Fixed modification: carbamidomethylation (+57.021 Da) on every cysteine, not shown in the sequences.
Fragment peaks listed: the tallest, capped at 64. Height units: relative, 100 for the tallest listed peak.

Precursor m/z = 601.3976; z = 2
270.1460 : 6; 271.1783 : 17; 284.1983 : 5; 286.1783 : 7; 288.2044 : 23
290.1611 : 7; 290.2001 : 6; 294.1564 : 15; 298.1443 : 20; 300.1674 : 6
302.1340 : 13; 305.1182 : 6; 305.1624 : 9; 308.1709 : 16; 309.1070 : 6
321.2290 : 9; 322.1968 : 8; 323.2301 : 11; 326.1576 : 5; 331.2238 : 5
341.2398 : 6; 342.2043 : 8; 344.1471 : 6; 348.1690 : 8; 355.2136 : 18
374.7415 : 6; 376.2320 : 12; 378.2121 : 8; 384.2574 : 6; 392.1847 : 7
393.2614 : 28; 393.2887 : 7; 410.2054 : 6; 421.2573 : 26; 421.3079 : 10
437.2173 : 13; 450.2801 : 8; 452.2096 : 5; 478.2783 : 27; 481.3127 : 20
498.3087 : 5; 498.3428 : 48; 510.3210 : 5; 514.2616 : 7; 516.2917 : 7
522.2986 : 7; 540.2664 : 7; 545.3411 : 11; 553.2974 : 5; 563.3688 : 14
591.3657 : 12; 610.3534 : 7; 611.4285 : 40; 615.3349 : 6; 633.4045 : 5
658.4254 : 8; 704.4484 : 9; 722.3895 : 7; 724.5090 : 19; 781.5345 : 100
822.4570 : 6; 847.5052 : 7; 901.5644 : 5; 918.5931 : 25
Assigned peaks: y2 = 288.20 | y4 = 498.34 | y5 = 611.43 | y6 = 724.51 | y7 = 781.53 | y8 = 918.59 | b3 = 284.20 | b4 = 421.26 | b5 = 478.28 | b6 = 591.37 | b7 = 704.45 | y2-NH3 = 271.18 | y4-NH3 = 481.31 | y8-NH3 = 901.56 | a4 = 393.26 | a6 = 563.37 | internal VHG = 294.16 | internal HGI = 308.17
Suggested sequence: ALVHGIIPILR
Estimated probability: 99%
Other contenders: none
Elemental formula: C57H100N16O12; Matched intensity: 56%; Bond coverage: 6 of 10; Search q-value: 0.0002; Taxon: Hordeum vulgare

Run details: Source species: Hordeum vulgare. The sample: strain: Morex. The peptides come from proteins digested with trypsin. Which instrument? maXis.